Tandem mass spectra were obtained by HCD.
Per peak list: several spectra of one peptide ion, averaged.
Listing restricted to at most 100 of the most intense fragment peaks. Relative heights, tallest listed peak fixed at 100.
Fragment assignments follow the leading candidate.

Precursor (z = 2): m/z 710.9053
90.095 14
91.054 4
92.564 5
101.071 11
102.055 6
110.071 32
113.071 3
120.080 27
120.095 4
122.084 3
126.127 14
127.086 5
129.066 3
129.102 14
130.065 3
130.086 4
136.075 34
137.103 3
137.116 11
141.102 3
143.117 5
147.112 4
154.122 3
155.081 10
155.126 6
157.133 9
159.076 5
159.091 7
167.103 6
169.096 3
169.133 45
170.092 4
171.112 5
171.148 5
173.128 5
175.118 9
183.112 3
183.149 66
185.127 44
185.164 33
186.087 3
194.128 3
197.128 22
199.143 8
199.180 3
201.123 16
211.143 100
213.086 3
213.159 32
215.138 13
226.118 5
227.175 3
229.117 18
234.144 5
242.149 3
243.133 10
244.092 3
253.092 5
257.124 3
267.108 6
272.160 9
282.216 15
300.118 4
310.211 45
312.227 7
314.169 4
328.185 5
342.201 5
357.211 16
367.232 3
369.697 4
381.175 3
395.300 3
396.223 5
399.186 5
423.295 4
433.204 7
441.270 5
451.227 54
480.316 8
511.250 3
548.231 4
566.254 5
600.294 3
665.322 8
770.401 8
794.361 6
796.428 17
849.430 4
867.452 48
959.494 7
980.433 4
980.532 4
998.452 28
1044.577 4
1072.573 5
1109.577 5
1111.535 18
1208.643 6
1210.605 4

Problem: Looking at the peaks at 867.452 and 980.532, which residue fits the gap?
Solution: gap=113.080; residue=leucine or isoleucine (L/I); residue mass=113.084

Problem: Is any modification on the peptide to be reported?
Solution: Yes, the peptide bears a heavy SILAC label on R13.

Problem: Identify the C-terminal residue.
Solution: Arginine, written R.

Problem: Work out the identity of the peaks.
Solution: Q immonium 101.07, E immonium 102.06, y1+ 185.13, a2+ 185.16, b2+ 213.16, b3+ 312.23, y3+ 357.21, b4+ 441.27, y5+ 600.29, y7+ 770.40, y8+ 867.45, y9+ 980.53, y10+ 1109.58, y11+ 1208.64

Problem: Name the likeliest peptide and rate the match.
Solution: IVVELPGIQDTAR(+10)
Confidence in the match: firm, 99%
Next best: none in contention